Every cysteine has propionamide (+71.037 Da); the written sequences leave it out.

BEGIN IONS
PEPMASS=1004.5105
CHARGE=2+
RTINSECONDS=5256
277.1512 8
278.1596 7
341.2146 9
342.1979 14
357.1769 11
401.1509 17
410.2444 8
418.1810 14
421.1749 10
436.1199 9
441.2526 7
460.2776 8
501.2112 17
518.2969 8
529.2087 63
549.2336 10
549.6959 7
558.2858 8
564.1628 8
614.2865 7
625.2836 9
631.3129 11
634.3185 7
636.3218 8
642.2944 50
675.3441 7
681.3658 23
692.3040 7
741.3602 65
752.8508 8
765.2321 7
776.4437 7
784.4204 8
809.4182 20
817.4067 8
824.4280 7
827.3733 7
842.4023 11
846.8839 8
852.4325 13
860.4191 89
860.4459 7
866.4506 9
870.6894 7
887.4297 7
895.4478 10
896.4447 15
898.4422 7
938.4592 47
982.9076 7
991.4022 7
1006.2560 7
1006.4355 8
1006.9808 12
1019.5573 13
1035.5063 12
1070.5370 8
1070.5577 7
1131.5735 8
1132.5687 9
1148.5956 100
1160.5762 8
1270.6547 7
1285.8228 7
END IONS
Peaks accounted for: {"460.2776": "y4", "860.4191": "y7 +PCE", "1070.5577": "y9 +PI", "277.1512": "b2 +YL", "518.2969": "b4 +LQ", "681.3658": "b5 +Y", "809.4182": "b6 +Q", "938.4592": "b7 +E", "1035.5063": "b8 +P", "1148.5956": "b9 +I", "842.4023": "y7-H2O", "1131.5735": "b9-NH3", "401.1509": "int PCE", "529.2087": "int PCEQ", "549.2336": "int QYQE", "642.2944": "int PCEQL", "741.3602": "int PCEQLV", "1132.5687": "b9-NH3 isotope"}
Peptide call: YLLQYQEPIPCEQLVT
Probability: 99%
Not ruled out: -
Mods: only the fixed ones
Monoisotopic mass: 2007.0023 Da
Mass error: +2.1 ppm
Intensity explained: 58%
Backbone bonds with an ion: 8 of 15
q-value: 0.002
Taxon: Homo sapiens
Precursor neutral mass: 2007.006 Da

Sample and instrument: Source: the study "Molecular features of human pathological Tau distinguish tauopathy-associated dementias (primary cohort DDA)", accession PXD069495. The sample was taken from Homo sapiens. Sample conditions: material: cerebral cortex; clinical group: chronic traumatic encephalopathy; extract: sarkosyl-insoluble fraction. Proteolysis was carried out with trypsin. Mass spectrometer: timsTOF Pro.